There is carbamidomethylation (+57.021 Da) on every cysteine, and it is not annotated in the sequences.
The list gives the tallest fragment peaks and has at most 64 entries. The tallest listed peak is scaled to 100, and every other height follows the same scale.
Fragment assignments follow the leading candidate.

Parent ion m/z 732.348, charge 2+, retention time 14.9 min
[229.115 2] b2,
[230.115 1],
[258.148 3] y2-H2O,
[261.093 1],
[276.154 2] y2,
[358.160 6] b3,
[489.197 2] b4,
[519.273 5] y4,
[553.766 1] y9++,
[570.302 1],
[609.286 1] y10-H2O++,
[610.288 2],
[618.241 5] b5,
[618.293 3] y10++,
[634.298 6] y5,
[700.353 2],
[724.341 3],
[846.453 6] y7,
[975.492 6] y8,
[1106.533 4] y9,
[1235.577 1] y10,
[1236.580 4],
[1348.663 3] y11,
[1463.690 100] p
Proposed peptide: DLEMELVDKDEK, 99%
PTMs: none | Chemical formula: C61H102N14O25S | Theoretical neutral mass: 1462.6861 Da | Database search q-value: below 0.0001 | Protein: Oxysterol-binding protein homolog 1 (SWH1, P35845) | Precursor neutral mass: 1462.681 Da | Order not fixed by the main ion series: L6-V7, K9-D10, E11-K12

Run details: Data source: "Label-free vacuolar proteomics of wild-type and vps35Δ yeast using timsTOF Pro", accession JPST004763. Sample origin: Saccharomyces cerevisiae. The sample: strain: BY4741; material: isolated vacuoles; genotype: vps35 deletion; time: stationary phase. Digested with trypsin. Tandem mass spectra were obtained on timsTOF Pro.